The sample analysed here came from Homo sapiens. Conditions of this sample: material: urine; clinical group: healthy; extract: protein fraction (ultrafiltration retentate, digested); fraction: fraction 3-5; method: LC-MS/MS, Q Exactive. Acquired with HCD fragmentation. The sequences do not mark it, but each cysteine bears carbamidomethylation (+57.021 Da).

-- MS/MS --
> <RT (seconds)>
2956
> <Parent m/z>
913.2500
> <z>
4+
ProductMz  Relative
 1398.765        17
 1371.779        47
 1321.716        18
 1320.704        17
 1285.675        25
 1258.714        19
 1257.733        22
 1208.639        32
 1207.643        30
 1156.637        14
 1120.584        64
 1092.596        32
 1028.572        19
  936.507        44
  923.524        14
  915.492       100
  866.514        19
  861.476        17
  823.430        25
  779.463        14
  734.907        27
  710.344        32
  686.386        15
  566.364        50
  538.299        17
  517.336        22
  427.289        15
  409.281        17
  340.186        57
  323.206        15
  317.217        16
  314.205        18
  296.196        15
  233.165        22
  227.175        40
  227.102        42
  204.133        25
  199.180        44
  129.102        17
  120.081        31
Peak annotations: y1-18 (129.10), a2 (199.18), y2 (204.13), b2 (227.18), ITV-18 internal (296.20), ITV internal (314.21), y3 (317.22), ISIL internal (427.29), y5 (517.34), y8 (861.48), y9-17 (915.49), y11 (1120.58), y23-17^2 (1156.64), b13 (1320.70), b13 iso1 (1321.72)
Shortlist: {"LIAPVAEEEATVPNNKITVVGVGQVGMACAISILGK isolated at M+1": "tentative, 60%"}
Measured neutral mass: 3648.971 Da (M+1 peak)